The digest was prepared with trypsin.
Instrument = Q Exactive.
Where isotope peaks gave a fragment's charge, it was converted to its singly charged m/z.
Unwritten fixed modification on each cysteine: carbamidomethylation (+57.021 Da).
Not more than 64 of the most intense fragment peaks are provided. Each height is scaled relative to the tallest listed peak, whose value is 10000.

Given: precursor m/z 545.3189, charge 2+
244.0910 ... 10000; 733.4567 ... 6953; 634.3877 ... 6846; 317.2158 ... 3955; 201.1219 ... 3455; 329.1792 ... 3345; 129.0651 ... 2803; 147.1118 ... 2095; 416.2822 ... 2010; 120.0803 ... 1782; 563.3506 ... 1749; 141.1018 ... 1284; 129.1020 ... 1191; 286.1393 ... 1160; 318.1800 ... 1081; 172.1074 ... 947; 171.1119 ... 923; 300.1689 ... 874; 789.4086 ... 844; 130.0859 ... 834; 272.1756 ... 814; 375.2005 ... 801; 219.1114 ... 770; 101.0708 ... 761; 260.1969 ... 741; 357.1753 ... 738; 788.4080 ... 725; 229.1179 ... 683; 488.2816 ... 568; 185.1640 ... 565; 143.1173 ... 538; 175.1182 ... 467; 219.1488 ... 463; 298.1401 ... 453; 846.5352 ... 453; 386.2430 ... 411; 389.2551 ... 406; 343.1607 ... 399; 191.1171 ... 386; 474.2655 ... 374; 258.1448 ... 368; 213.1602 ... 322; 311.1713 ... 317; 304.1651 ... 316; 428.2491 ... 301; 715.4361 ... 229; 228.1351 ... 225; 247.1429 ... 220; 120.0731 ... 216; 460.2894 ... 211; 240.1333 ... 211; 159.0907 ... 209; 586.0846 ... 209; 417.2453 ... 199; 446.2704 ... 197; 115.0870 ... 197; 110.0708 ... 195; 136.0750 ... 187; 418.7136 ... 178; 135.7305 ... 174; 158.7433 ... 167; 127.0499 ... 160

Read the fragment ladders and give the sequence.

In neutral form, the 2+ precursor at m/z 545.3189 has a mass of 1088.623 Da.

Start at 19.018 (water plus a proton) and follow the y series from the C-terminus:
y1 147.1118: +128.0940 = K
y2 260.1969: +113.0851 = L/I
y3 317.2158: +57.0189 = G
y4 416.2822: +99.0664 = V
y5 563.3506: +147.0684 = F
y6 634.3877: +71.0371 = A
y7 733.4567: +99.0690 = V
y8 846.5352: +113.0785 = L/I
Difference between MH+ and the last y ion: 243.10 = tentatively D + Q, or E + N, or G + W, order unknown

b-ion ladder, read starting at the N-terminus, from a single proton (1.007):
b 129.0651: +128.0578 = tentatively Q, or A + G, order unknown
b 244.0910: +115.0259 = D
b 357.1753: +113.0843 = L/I

Reading, N- to C-terminus: [128.0578 Da]DLVAFVGLK (unresolved stretches are given as masses). Leu and Ile weigh the same, so both are written L.

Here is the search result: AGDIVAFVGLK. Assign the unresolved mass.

128.0578 = AG (calculated 128.059)
Total: 1088.623 Da calculated, 1088.623 Da from the precursor.

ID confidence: firm
Assigned peaks: b3 (244.09), y7 (733.46), y6 (634.39), y3 (317.22), int(DI-CO) (201.12), a4 (329.18), b2 (129.07), y1 (147.11), y4 (416.28), imm. F (120.08), y5 (563.35), y1-H2O (129.10), int(GDI) (286.14), int(VAF) (318.18), int(VA) (171.11), y1-NH3 (130.09), int(AFVG) (375.20), int(AF) (219.11), a2 (101.07), y2 (260.20), b4 (357.18), int(DI) (229.12), int(IV-CO) (185.16), int(VA-CO) (143.12), int(FV-CO) (219.15), y8 (846.54), int(AF-CO) (191.12), int(IV) (213.16), int(FVG) (304.17), int(FV) (247.14), int(VAFV) (417.25)